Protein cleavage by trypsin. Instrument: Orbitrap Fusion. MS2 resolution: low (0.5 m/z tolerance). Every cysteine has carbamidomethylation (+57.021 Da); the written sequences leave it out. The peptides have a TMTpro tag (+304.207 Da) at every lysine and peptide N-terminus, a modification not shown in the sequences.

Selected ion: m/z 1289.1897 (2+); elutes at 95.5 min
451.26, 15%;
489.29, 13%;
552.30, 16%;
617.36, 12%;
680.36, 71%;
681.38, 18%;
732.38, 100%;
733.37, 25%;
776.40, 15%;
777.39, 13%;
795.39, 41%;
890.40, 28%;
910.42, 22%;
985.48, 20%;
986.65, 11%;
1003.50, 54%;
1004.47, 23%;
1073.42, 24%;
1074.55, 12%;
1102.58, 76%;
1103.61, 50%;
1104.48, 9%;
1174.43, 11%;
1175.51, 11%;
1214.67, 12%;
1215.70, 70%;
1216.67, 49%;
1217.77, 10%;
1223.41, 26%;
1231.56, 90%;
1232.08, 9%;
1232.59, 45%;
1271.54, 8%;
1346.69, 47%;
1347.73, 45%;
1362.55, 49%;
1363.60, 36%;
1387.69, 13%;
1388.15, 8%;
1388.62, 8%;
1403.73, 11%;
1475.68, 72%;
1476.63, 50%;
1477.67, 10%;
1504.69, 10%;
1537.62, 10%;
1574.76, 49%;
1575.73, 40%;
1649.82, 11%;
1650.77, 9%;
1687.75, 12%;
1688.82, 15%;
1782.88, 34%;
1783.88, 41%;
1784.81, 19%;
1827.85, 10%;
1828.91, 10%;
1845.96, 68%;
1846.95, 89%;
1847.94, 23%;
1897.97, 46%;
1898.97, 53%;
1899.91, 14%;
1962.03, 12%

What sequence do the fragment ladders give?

Since the precursor at m/z 1289.1897 has charge 2+, its neutral mass is 2576.365 Da.

y ladder (C-terminus first), start = water + proton (19.018):
y1 451.26: +432.24 = K(+304.21)
y2 552.30: +101.04 = T
y 680.36: +128.06 = a gap that may be Q, or A + G (this step gives no order)
y 795.39: +115.03 = D
y 910.42: +115.03 = D
y 1073.42: +163.00 = Y
y 1174.43: +101.01 = T
y 1231.56: +57.13 = G
y 1362.55: +130.99 = M
y 1475.68: +113.13 = L/I
y 1574.76: +99.08 = V
y 1687.75: +112.99 = L/I
y 1845.96: +158.21 = a gap that may be A + S, or G + T (this step gives no order)
From the final y ion to the full peptide (MH+): 731.41 = a gap, left open

b series | from N-terminus | start H+ (1.007):
b2 489.29: +488.28 = a gap that may be A + L/I, or P + S, after taking off the terminal +304.21 (this step gives no order)
b3 617.36: +128.07 = Q
b4 732.38: +115.02 = D
b6 890.40: +158.02 = a gap that may be A + S, or G + T (this step gives no order)
b7 1003.50: +113.10 = L/I
b8 1102.58: +99.08 = V
b9 1215.70: +113.12 = L/I
b10 1346.69: +130.99 = M
b11 1403.73: +57.04 = G
b12 1504.69: +100.96 = T
b14 1782.88: +278.19 = a gap that may be D + Y, or F + M, or M + M(+15.99) (this step gives no order)
b15 1897.97: +115.09 = D

Putting the steps together: [488.28]QD[158.02]LVLMGTYDD[128.06]TK. This is not a full sequence. Read L as L or I.

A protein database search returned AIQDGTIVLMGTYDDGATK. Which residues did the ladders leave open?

- [TMTpro]-AI: calculated 488.328, observed 488.28
- GT: calculated 158.069, observed 158.02
- GA: calculated 128.059, observed 128.06
Total: 2576.365 Da calculated, 2576.365 Da from the precursor.

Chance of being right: 99%
Peak labels:
y1: 451.26
b2: 489.29
y2: 552.30
b3: 617.36
y4: 680.36
y4+i: 681.38
b4: 732.38
b4+i: 733.37
y5: 795.39
b6: 890.40
y6: 910.42
b7-H2O: 985.48
b7-H2O+i: 986.65
b7: 1003.50
b7+i: 1004.47
y7: 1073.42
b8: 1102.58
b8+i: 1103.61
y8: 1174.43
b9: 1215.70
b9+i: 1216.67
y9: 1231.56
b10: 1346.69
b10+i: 1347.73
y10: 1362.55
y10+i: 1363.60
b11: 1403.73
y11: 1475.68
y11+i: 1476.63
b12: 1504.69
y12: 1574.76
y12+i: 1575.73
b13-H2O: 1649.82
b13-H2O+i: 1650.77
y13: 1687.75
y13+i: 1688.82
b14: 1782.88
b14+i: 1783.88
y15-H2O: 1827.85
y15: 1845.96
y15+i: 1846.95
b15: 1897.97
b15+i: 1898.97